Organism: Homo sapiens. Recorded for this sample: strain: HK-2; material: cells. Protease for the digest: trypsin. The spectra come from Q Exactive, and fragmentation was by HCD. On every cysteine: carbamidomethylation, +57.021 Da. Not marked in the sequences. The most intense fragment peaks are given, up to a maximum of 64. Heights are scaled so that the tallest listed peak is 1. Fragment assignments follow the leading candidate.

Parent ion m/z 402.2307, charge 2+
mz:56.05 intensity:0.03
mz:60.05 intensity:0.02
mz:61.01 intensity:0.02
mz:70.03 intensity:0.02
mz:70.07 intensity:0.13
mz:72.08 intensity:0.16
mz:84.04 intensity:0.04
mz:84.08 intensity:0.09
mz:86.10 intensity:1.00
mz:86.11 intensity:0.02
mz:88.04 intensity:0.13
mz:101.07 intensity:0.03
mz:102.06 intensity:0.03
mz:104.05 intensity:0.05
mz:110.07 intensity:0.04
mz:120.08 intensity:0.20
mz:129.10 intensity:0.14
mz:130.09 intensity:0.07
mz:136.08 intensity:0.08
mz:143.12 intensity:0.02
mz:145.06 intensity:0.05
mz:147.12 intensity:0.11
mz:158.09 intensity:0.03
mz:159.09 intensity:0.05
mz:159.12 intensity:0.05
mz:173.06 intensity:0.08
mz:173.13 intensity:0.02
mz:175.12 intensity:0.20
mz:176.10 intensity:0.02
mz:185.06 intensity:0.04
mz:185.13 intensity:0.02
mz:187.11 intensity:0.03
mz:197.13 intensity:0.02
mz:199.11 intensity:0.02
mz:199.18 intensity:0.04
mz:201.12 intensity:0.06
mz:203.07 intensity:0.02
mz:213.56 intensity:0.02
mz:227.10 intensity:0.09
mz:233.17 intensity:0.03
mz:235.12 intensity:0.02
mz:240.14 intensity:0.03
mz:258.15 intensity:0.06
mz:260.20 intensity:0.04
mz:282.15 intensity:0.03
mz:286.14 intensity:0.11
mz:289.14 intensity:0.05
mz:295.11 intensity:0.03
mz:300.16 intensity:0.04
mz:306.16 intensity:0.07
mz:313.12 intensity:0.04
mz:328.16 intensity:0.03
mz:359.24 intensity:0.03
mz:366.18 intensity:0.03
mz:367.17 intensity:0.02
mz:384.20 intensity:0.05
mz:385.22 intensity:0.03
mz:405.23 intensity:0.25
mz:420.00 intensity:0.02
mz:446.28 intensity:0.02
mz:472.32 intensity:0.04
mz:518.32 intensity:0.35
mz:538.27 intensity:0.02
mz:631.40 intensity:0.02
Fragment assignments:
imm(V)	72.08
imm(L/I)	86.10
a(1)	88.04
imm(M)	104.05
a(2)	145.06
y(1)-NH3	158.09
b(2)	173.06
y(1)	175.12
a(3)	258.15
b(3)	286.14
y(2)-NH3	289.14
y(2)	306.16
y(3)	405.23
y(4)	518.32
y(5)	631.40
Sequence: DGLLVMR
P(correct): 0.98
Precursor mass error: +12.1 ppm
Matched intensity: 55%
Cleavages seen: 5 of 6
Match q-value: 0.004